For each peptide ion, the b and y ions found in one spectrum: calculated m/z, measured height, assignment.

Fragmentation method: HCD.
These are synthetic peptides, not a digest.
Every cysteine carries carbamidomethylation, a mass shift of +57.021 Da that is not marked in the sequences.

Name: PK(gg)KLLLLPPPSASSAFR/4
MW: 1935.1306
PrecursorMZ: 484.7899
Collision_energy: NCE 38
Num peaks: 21
175.119 330 y1
322.187 230 y2
340.198 150 b2
347.734 90 b5^2
393.224 390 y3
404.276 230 b6^2
460.235 100 y9^2
460.818 999 b7^2
468.293 100 b3
480.257 589 y4
509.345 480 b8^2
557.871 110 b9^2
567.289 879 y5
581.377 150 b4
638.326 360 y6
694.461 280 b5
725.358 380 y7
807.545 250 b6
822.410 240 y8
920.629 310 b7
1017.682 50 b8

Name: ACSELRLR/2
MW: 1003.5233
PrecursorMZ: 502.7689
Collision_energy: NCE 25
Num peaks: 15
175.119 999 y1
232.075 853 b2
279.198 799 y4^2
288.203 213 y2
319.107 67 b3
343.719 93 y5^2
387.235 453 y6^2
444.304 80 y3
448.150 213 b4
467.250 440 y7^2
557.388 440 y4
686.431 53 y5
717.335 226 b6
773.463 266 y6
830.419 693 b7

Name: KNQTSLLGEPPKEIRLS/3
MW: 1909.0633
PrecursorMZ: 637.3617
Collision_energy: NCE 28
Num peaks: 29
243.145 30 b2
371.204 20 b3
373.232 10 y6^2
375.235 10 y3
421.758 90 y7^2
470.285 999 y8^2
472.251 20 b4
486.261 10 b9^2
488.319 60 y4
534.788 10 b10^2
559.283 20 b5
563.317 60 y10^2
583.314 20 b11^2
617.362 50 y5
619.859 50 y11^2
672.367 70 b6
676.401 20 y12^2
711.883 20 b13^2
719.917 50 y13^2
745.457 20 y6
768.425 20 b14^2
770.441 80 y14^2
785.452 40 b7
834.470 70 y15^2
842.509 170 y7
891.491 170 y16^2
939.562 170 y8
971.516 140 b9
1125.626 50 y10

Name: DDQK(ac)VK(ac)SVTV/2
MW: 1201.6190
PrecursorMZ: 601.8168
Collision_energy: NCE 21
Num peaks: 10
219.134 999 y2
399.703 60 b6^2
405.234 150 y4
529.225 220 b4
543.277 460 b9^2
575.340 240 y5
628.294 320 b5
798.399 330 b6
885.431 70 b7
984.500 130 b8

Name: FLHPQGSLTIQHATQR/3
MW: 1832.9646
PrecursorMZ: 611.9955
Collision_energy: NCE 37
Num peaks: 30
175.119 240 y1
261.160 30 b2
303.178 80 y2
306.664 220 y5^2
370.694 20 y6^2
398.219 789 b3
404.225 290 y3
427.236 40 y7^2
475.262 709 y4
477.759 50 y8^2
491.261 30 b9^2
606.328 90 y11^2
612.321 999 y5
623.330 40 b5
670.357 50 y12^2
680.352 50 b6
718.884 230 y13^2
740.380 649 y6
767.383 100 b7
853.464 270 y7
880.468 90 b8
954.512 290 y8
981.515 150 b9
1067.596 90 y9
1094.599 30 b10
1154.628 80 y10
1211.649 320 y11
1222.658 30 b11
1339.708 50 y12
1436.760 30 y13